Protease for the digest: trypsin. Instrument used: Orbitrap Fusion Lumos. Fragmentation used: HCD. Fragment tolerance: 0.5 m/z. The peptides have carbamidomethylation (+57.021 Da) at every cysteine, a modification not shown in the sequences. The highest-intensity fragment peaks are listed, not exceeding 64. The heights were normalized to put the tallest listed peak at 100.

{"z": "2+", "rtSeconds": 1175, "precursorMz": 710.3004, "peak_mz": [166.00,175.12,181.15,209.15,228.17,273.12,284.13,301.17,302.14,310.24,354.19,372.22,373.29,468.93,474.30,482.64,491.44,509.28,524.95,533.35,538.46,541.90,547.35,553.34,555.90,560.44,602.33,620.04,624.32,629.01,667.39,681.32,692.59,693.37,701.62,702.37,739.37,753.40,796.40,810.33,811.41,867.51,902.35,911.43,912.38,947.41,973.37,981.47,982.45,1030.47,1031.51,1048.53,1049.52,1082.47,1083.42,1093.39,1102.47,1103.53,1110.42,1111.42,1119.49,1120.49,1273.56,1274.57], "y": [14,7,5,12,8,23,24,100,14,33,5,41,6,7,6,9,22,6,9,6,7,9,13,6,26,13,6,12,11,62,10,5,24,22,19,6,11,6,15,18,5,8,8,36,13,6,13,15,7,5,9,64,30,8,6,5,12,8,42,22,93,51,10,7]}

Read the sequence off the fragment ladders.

At charge 2+, a precursor m/z of 710.3004 gives a neutral mass of 1418.586 Da.

The y series is read from the C-terminus and starts from water plus a proton (19.018):
y2 310.24: +291.22 = a mass that would fit C(+57.02) + M, or K/Q + Y
y4 553.34: +243.10 = a mass that would fit D + K/Q, or E + N, or G + W, or R + S
y5 667.39: +114.05 = N
y6 796.40: +129.01 = E
y7 911.43: +115.03 = D
y8 1048.53: +137.10 = H
y9 1119.49: +70.96 = A
Spacing between the final y ion and MH+: 300.10 = a mass that would fit H + Y, or N + W

b ladder (N-terminus first), start = proton (1.007):
b2 301.17: +300.16 = a mass that would fit H + Y, or N + W
b3 372.22: +71.05 = A
b4 509.28: +137.06 = H
b5 624.32: +115.04 = D
b6 753.40: +129.08 = E
b7 867.51: +114.11 = N
b8 981.47: +113.96 = N
b9 1110.42: +128.95 = E
b10 1273.56: +163.14 = Y
Interval from the last b ion to the full peptide (MH+ less H2O): 128.02 = K/Q

Result: (300.16 Da)AHDENNEY(K/Q), incomplete where a mass is shown.

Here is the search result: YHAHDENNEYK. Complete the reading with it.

YH weighs 300.122, for the gap of 300.16.
Calculated mass 1418.585 Da; observed 1418.586 Da.

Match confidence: 99%
Assigned peaks: y2 at 310.24; y4 at 553.34; y5 at 667.39; y6 at 796.40; y7 at 911.43; y8 at 1048.53; y8²⁺ at 524.95; y9 at 1119.49; y9²⁺ at 560.44; y10²⁺ at 629.01; b2 at 301.17; b3 at 372.22; b4 at 509.28; b5 at 624.32; b6 at 753.40; b7 at 867.51; b8 at 981.47; b9 at 1110.42; b9²⁺ at 555.90; b10 at 1273.56; y8-H2O at 1030.47; y8-NH3 at 1031.51; y9-NH3 at 1102.47; y10-H2O²⁺ at 620.04; b2-NH3 at 284.13; b3-H2O at 354.19; b9-NH3 at 1093.39; a2 at 273.12; a9 at 1082.47; p-H2O²⁺ at 701.62; b3+i at 373.29; y7+i at 912.38; b8+i at 982.45; y8+i at 1049.52; y9-NH3+i at 1103.53; b9+i at 1111.42; y9+i at 1120.49; b10+i at 1274.57